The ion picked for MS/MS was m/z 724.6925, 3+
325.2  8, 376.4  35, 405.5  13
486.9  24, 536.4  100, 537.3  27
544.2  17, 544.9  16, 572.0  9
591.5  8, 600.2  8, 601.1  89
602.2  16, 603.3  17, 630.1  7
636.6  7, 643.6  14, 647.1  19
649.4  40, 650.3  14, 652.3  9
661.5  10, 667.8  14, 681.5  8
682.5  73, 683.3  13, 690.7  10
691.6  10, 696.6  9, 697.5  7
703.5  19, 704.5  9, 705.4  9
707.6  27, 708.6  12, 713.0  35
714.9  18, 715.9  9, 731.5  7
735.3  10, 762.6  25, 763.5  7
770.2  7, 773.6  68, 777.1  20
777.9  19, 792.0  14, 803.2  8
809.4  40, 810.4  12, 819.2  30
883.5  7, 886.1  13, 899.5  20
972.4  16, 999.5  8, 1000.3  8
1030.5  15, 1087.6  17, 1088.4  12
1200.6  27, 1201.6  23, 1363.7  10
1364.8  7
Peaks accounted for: 325.2 = y3(2+) | 376.4 = y1 | 486.9 = y5(2+) | 536.4 = y2 | 537.3 = y2 13C | 544.2 = b7(2+) | 572.0 = y7(2+) | 601.1 = b8(2+) | 649.4 = y3 | 650.3 = y3 13C | 682.5 = b9(2+) | 762.6 = b10(2+) | 809.4 = y4 | 810.4 = y4 13C | 819.2 = b11(2+) | 883.5 = b5 | 972.4 = y5 | 1030.5 = b6 | 1087.6 = b7 | 1088.4 = b7 13C | 1200.6 = b8 | 1201.6 = b8 13C | 1363.7 = b9 | 1364.8 = b9 13C
Assignment: [+229.1629]-YNDNFFGLYC[+57.0215]IC[+57.0215]K[+229.1629] (0.99)
Calculated monoisotopic mass: 2171.0586 Da
Explained intensity: 54%
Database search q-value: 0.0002
Taxon: Homo sapiens
Precursor neutral mass: 2171.056 Da
Order not shown by the fragments: Y1-F5

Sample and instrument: The sample under study is from Homo sapiens. Conditions of this sample: fraction: 2. Proteolysis was carried out with trypsin. Spectra from Orbitrap Fusion Lumos, fragmentation method CID. Fragments were measured at unit resolution, so match them within 0.5 m/z.